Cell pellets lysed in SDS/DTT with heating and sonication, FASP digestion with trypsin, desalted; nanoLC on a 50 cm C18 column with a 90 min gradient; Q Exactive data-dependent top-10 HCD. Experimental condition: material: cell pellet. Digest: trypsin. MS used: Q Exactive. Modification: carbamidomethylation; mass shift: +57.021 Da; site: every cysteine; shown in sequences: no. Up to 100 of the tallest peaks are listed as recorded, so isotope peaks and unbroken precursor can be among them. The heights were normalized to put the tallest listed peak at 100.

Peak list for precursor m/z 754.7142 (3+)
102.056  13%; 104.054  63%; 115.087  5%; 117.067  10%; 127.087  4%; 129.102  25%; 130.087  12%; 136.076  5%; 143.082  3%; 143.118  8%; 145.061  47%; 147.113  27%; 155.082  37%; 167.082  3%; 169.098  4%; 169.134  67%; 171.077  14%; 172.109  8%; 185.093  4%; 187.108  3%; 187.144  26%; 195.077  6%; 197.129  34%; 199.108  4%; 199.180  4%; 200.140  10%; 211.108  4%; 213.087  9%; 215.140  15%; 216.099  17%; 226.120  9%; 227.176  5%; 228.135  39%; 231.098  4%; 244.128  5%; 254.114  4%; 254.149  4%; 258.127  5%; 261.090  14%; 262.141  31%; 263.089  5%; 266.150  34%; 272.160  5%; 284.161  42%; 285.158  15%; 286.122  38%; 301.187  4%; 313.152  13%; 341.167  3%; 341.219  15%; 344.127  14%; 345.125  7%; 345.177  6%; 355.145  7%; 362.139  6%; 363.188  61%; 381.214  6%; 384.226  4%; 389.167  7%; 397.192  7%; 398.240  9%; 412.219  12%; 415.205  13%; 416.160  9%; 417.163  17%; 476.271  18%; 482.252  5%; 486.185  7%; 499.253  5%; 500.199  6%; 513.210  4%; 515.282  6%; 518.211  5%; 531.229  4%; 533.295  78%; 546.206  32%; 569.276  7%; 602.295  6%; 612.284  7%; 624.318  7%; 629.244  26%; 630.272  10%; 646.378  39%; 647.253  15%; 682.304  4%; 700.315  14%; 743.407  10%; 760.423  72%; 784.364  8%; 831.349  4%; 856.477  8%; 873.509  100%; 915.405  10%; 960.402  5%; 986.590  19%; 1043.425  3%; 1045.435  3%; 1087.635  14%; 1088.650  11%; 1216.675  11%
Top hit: SGAPVSMPGMMETILNLGLTDK, probability 0.99
Calculated mass: 2261.1106 Da
Precursor error: +4.5 ppm
Share of listed intensity explained: 83%
Cleavages seen: 18 of 21
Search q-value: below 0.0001
Source protein: Pyruvate, phosphate dikinase (HMPREF9195_01459, A0AA87NQM2)
Protein positions: 99-120
Order taken from the database: S1-G2, M7-G9
Fragment ions:
| m/z | ion |
|---|---|
| 147.113 | y1 |
| 262.141 | y2 |
| 363.188 | y3 |
| 476.271 | y4 |
| 533.295 | y5 |
| 646.378 | y6 |
| 760.423 | y7 |
| 873.509 | y8 |
| 986.590 | y9 |
| 1087.635 | y10 |
| 1216.675 | y11 |
| 145.061 | b2 |
| 216.099 | b3 |
| 313.152 | b4 |
| 412.219 | b5 |
| 499.253 | b6 |
| 784.364 | b9 |
| 915.405 | b10 |
| 129.102 | y1-H2O |
| 130.087 | y1-NH3 |
| 244.128 | y2-H2O |
| 345.177 | y3-H2O |
| 515.282 | y5-H2O |
| 856.477 | y8-NH3 |
| 612.284 | b7-H2O |
| 117.067 | a2 |
| 285.158 | a4 |
| 384.226 | a5 |
| 127.087 | internal-PG-CO |
| 155.082 | internal-PG |
| 169.098 | internal-AP |
| 169.134 | internal-PV-CO |
| 187.108 | internal-VS |
| 187.144 | internal-TI-CO |
| 197.129 | internal-PV |
| 199.180 | internal-IL-CO |
| 200.140 | internal-LN-CO |
| 213.087 | internal-ET-H2O |
| 215.140 | internal-TI |
| 226.120 | internal-GAP |
| 227.176 | internal-IL |
| 228.135 | internal-LN |
| 231.098 | internal-ET |
| 254.149 | internal-GLT-H2O |
| 261.090 | internal-ME |
| 263.089 | internal-MM |
| 266.150 | internal-PVS-H2O |
| 272.160 | internal-GLT |
| 284.161 | internal-PVS |
| 286.122 | internal-MPG |
| 341.219 | internal-ILN |
| 344.127 | internal-MET-H2O |
| 362.139 | internal-MET |
| 398.240 | internal-LNLG |
| 417.163 | internal-MPGM |
| 546.206 | internal-PGMME |
| 569.276 | internal-PVSMPG |
| 647.253 | internal-PGMMET |
| 102.056 | immonium E |
| 104.054 | immonium M |